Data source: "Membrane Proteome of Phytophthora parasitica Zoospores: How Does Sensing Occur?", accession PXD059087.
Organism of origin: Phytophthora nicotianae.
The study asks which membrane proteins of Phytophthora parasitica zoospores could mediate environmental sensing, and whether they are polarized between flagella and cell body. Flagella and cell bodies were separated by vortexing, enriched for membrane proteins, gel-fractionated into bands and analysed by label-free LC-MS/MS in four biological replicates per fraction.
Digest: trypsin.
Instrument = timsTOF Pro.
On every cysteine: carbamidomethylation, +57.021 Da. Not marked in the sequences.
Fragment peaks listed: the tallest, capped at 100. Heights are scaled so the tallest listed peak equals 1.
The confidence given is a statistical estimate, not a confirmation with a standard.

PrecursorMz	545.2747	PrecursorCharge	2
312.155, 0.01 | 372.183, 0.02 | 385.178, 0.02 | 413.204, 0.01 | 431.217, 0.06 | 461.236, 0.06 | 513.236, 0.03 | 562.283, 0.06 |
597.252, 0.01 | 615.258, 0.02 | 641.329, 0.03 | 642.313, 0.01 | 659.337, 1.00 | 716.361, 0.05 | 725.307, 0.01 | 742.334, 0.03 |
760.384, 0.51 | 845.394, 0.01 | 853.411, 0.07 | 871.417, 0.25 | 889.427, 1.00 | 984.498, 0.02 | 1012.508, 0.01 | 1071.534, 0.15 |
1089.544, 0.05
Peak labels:
| m/z | ion |
|---|---|
| 312.155 | b3-H2O |
| 372.183 | y7-NH3++ |
| 413.204 | b4-H2O |
| 431.217 | b4 |
| 461.236 | y4 |
| 562.283 | y5 |
| 641.329 | y6-H2O |
| 642.313 | y6-NH3 |
| 659.337 | y6 |
| 760.384 | y7 |
| 871.417 | y8-H2O |
| 889.427 | y8 |
| 984.498 | y9-H2O |
| 1089.544 | precursor |
First choice: SIETPTGEQK
Confidence in the match: 0.99
Could also be: -
Mods: none | Chemical formula: C45H76N12O19 | Monoisotopic mass: 1088.5350 Da | Bonds covered: 5 of 9 | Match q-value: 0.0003 | Measured neutral mass: 1088.535 Da | Residues the ladder does not order: S1-I2, G7-K10